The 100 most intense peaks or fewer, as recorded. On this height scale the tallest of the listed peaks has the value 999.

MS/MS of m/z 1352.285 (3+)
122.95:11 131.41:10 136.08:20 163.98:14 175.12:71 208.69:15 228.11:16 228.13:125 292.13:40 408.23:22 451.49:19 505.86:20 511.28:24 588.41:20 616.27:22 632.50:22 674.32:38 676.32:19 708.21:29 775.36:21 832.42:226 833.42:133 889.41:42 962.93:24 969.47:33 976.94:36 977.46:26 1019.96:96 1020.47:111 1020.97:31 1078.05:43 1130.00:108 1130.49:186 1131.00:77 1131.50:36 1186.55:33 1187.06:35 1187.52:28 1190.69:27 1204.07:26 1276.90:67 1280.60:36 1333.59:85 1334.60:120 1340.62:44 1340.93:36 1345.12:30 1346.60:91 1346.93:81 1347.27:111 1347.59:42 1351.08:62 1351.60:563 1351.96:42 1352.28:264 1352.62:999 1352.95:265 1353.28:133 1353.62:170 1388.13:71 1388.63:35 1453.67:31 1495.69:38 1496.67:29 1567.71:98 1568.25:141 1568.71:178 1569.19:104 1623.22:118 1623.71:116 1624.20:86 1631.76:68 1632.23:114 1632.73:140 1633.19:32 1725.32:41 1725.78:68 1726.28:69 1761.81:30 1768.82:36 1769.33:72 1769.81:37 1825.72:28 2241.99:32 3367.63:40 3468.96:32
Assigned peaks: immonium Y = 136.08, y1+ = 175.12, b2+ = 228.13, internal YQ = 292.13, y4+ = 511.28, y11++ = 674.32, b7-NH3+ = 775.36, y7+ = 832.42, y15++ = 889.41, y8+ = 969.47, b9+ = 977.46, y18++ = 1019.96, y18++ iso1 = 1020.47, y18++ iso2 = 1020.97, y20++ = 1130.00, y21++ = 1186.55, y23++ = 1280.60, precursor+++ = 1351.96, precursor+++ iso1 = 1352.28, precursor+++ iso2 = 1352.62, precursor+++ iso3 = 1352.95, y25++ = 1388.13, y25++ iso1 = 1388.63, y27++ = 1495.69, y29++ = 1567.71, y30-NH3++ = 1623.22, y30-NH3++ iso1 = 1623.71, y20-NH3+ = 2241.99
Peptide call: LNYQSSVQGSSQSQSTLGYSSSSQQSSQYHPSHQAHR at M+1 90%
Modified residues: none; Monoisotopic mass: 4052.8233 Da; Cleavages seen: 15 of 36; Neutral mass: 4053.833 Da (M+1 peak)

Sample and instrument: The analysed material came from Homo sapiens. Enzymatic digestion was performed using trypsin. Fragmentation by HCD.